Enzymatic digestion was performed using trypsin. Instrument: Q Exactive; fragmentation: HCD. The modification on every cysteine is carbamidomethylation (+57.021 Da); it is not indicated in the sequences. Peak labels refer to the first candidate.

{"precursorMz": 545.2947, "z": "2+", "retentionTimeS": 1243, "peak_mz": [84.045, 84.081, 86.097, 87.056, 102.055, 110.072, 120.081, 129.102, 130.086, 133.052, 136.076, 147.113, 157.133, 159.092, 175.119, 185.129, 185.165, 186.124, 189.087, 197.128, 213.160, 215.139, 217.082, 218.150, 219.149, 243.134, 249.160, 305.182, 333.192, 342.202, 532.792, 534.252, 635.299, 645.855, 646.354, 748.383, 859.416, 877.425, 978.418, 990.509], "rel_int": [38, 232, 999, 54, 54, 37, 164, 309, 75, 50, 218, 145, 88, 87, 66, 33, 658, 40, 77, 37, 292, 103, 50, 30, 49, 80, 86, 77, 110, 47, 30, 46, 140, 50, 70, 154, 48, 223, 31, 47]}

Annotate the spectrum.
- y(1), 147.113
- y(2), 218.150
- y(3), 305.182
- y(5), 534.252
- y(6), 635.299
- y(7), 748.383
- y(8), 877.425
- y(9), 990.509
- b(2), 213.160
- b(3), 342.202
- y(1)-H2O, 129.102
- y(1)-NH3, 130.086
- y(8)-H2O, 859.416
- a(2), 185.165
- internal LT-H2O, 197.128
- internal LT, 215.139
- internal LE, 243.134
- immonium E-H2O, 84.045
- immonium K-NH3, 84.081
- immonium L/I, 86.097
- immonium N, 87.056
- immonium E, 102.055

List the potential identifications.
VLELTNDSAK (high, 99%)

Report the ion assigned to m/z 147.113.
Ion: y(1). m/z: 147.113. Corresponds to the last residue (K), charge 1+.